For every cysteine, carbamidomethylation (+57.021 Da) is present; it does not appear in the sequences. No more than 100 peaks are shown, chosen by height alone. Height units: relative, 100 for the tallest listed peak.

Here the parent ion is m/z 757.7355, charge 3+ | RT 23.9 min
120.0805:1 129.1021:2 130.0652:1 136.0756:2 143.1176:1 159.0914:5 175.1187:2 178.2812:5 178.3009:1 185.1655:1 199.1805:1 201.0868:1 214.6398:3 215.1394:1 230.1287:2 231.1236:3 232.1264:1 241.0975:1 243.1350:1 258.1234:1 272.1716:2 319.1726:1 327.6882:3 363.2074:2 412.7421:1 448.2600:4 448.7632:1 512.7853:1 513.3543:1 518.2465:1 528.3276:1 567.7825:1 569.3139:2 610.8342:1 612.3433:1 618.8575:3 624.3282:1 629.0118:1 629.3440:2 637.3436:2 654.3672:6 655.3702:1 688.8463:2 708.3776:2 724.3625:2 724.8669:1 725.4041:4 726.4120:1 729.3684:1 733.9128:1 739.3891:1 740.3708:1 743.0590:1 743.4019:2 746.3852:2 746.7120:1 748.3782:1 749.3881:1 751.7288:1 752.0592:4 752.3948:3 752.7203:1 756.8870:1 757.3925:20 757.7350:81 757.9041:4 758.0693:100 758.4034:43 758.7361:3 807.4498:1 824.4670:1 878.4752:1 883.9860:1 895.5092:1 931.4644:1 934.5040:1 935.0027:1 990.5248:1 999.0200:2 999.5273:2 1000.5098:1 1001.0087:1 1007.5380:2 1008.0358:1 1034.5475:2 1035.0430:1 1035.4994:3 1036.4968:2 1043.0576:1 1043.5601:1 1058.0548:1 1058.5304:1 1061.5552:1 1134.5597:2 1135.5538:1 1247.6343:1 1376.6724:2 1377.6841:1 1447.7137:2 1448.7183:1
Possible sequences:
1. WAETYRLDVLEAVAPERPR - 99%
Chemical formula: C102H159N29O30
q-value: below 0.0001
From protein: Zinc finger MYND domain-containing protein 10 (Zmynd10, Q99ML0)
Protein positions: 375-393
Neutral mass: 2270.185 Da
Peak labels: imm(Y) (136.0756) | imm(W) (159.0914) | y1 (175.1187) | int AE (201.0868) | y3^2 (214.6398) | int LE-CO (215.1394) | a2 (230.1287) | int LE (243.1350) | b2 (258.1234) | y2 (272.1716) | y5-NH3^2 (319.1726) | y5^2 (327.6882) | y6^2 (363.2074) | y7^2 (412.7421) | y8^2 (448.2600) | y8^2 M+1 (448.7632) | y9^2 (512.7853) | b8^2 (518.2465) | b9^2 (567.7825) | y10^2 (569.3139) | y11^2 (618.8575) | b10^2 (624.3282) | y16^3 (629.0118) | y16^3 M+1 (629.3440) | y5-NH3 (637.3436) | y5 (654.3672) | y5 M+1 (655.3702) | b11^2 (688.8463) | y6-NH3 (708.3776) | b12^2 (724.3625) | b12^2 M+1 (724.8669) | y6 (725.4041) | y6 M+1 (726.4120) | p-H2O^3 (751.7288) | p-NH3^3 (752.0592) | p-NH3^3 M+1 (752.3948) | p^3 (757.7350) | p^3 M+1 (758.0693) | p^3 M+2 (758.4034) | p^3 M+3 (758.7361) | y7-NH3 (807.4498) | y7 (824.4670) | y8-NH3 (878.4752) | y15-NH3^2 (883.9860) | y8 (895.5092) | y16-NH3^2 (934.5040) | y16-NH3^2 M+1 (935.0027) | y17-NH3^2 (999.0200) | y17-NH3^2 M+1 (999.5273) | b17^2 (1000.5098) | b17^2 M+1 (1001.0087) | y17^2 (1007.5380) | y17^2 M+1 (1008.0358) | y18-NH3^2 (1034.5475) | y18-NH3^2 M+1 (1035.0430) | b8 (1035.4994) | b8 M+1 (1036.4968) | y18^2 (1043.0576) | y18^2 M+1 (1043.5601) | b9 (1134.5597) | b9 M+1 (1135.5538) | b10 (1247.6343) | b11 (1376.6724) | b11 M+1 (1377.6841) | b12 (1447.7137) | b12 M+1 (1448.7183)

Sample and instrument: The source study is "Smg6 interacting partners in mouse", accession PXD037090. The analysed material came from Mus musculus. The sample: material: chromatoid body from testis; genotype: Smg6 germ-cell conditional knockout (Ngn3-Cre); extract: DDX4 immunoprecipitation (chromatoid body isolation). Protease: trypsin. The spectra come from LTQ Orbitrap Elite, and fragmentation was by HCD.